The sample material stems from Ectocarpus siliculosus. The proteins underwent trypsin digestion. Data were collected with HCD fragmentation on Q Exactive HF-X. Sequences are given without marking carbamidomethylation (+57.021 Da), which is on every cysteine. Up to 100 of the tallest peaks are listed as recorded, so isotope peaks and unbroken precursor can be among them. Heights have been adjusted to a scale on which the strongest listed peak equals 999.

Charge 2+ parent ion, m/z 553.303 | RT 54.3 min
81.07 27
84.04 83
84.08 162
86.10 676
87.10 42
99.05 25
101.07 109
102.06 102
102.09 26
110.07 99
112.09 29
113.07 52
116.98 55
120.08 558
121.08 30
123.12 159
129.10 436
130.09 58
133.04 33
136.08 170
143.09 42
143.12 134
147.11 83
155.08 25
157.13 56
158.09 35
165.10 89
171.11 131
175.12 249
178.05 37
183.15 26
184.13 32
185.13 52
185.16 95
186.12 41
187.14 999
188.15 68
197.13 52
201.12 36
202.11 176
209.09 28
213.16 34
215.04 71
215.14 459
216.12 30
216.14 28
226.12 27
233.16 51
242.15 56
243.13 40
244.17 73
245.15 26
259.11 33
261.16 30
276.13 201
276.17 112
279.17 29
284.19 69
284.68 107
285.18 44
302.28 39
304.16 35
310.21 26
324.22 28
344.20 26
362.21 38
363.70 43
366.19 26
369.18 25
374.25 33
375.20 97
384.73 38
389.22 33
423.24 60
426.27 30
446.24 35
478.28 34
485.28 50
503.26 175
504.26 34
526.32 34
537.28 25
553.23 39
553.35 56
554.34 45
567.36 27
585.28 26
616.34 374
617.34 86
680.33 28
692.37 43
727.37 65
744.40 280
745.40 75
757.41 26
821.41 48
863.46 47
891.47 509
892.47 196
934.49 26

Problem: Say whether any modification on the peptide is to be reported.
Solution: Negative.

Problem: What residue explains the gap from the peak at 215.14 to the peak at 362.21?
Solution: Observed 147.07, residue mass 147.07, matched to phenylalanine (F).

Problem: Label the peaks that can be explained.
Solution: 175.12 is y1 +R | 304.16 is y2 +E | 375.20 is y3 +A | 503.26 is y4 +Q | 616.34 is y5 +L | 744.40 is y6 +Q | 891.47 is y7 +F | 446.24 is y7++ | 215.14 is b2 +TL | 362.21 is b3 +F | 158.09 is y1-NH3 | 727.37 is y6-NH3 | 363.70 is y6-H2O++ | 197.13 is b2-H2O | 344.20 is b3-H2O | 187.14 is a2 | 233.16 is internal LF-CO | 242.15 is internal QL | 261.16 is internal LF | 276.13 is internal FQ | 389.22 is internal LFQ | 84.04 is imm(E-H2O) | 86.10 is imm(L/I) | 101.07 is imm(Q) | 102.06 is imm(E) | 112.09 is imm(R-NH3) | 120.08 is imm(F) | 87.10 is imm(L/I) isotope | 121.08 is imm(F) isotope | 188.15 is a2 isotope | 216.14 is b2 isotope | 504.26 is y4 isotope | 617.34 is y5 isotope | 745.40 is y6 isotope | 892.47 is y7 isotope

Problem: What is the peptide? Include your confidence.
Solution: TLFQLQAER
ID confidence: 99%

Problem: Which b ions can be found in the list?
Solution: b2 and b3.